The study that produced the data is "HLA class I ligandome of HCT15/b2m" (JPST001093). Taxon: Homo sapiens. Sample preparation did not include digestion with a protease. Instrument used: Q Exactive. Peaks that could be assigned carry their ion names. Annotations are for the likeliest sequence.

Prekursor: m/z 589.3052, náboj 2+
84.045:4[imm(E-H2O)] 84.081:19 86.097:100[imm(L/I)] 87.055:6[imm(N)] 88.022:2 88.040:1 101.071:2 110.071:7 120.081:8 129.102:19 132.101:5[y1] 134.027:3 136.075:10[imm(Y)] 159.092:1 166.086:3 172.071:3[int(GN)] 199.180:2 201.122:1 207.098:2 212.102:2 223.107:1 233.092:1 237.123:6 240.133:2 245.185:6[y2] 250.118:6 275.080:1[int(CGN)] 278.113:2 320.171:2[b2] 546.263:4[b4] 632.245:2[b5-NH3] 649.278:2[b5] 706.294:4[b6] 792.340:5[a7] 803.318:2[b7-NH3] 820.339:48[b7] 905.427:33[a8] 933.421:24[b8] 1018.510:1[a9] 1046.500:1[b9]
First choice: RYPECGNLLL
Conf.: confident, 99%
PTMs: none; Elemental formula: C52H84N14O15S; Mass error: -0.2 ppm; Matched intensity: 75%; Cleavages seen: 7 of 9; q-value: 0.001; Source protein: Signal-transducing adaptor protein 2 (STAP2, Q9UGK3); Residues: 168-177; Organism: Homo sapiens; Measured neutral mass: 1176.596 Da; Order not fixed by the main ion series: R1-Y2, P3-E4